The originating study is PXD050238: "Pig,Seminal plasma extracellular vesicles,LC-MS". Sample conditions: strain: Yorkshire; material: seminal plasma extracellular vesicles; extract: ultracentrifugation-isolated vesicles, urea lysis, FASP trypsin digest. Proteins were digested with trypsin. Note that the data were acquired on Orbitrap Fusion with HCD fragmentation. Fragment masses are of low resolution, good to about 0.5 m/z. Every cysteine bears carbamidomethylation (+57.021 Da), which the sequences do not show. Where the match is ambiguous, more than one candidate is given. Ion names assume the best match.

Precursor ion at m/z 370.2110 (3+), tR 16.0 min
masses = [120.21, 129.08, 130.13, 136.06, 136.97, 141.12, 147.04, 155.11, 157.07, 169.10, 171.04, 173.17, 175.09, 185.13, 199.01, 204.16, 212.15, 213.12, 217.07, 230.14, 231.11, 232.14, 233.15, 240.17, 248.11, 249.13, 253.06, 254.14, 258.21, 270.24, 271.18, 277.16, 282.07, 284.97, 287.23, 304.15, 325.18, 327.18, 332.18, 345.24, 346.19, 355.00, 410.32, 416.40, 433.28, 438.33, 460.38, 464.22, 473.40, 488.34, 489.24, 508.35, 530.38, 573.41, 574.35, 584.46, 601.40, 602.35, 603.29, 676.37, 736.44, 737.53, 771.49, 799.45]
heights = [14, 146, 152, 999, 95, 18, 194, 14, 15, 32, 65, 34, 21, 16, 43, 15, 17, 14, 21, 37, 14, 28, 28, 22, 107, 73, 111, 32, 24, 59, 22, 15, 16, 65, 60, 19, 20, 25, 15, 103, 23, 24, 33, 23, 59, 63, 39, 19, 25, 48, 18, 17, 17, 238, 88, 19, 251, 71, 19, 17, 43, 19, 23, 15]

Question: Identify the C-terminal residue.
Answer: Lysine, i.e. K.

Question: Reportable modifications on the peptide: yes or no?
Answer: No reportable modification.

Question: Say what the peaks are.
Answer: 129.08: y(1)-H2O, 130.13: y(1)-NH3, 136.06: imm Y, 147.04: y(1), 173.17: y(3)²⁺, 230.14: y(2)-H2O, 248.11: y(2), 327.18: y(3)-H2O, 345.24: y(3), 433.28: b(3), 573.41: a(5), 601.40: b(5), 602.35: b(5)+i, 676.37: y(6)

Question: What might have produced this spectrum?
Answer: YLRPAYPTK
Confidence: 99%

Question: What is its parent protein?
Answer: Ectonucleotide pyrophosphatase/phosphodiesterase family member 3 (ENPP3, K7GMV8), residues 196 to 204; it is shared, with other genes numbering 15.

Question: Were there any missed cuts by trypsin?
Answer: No missed cleavages.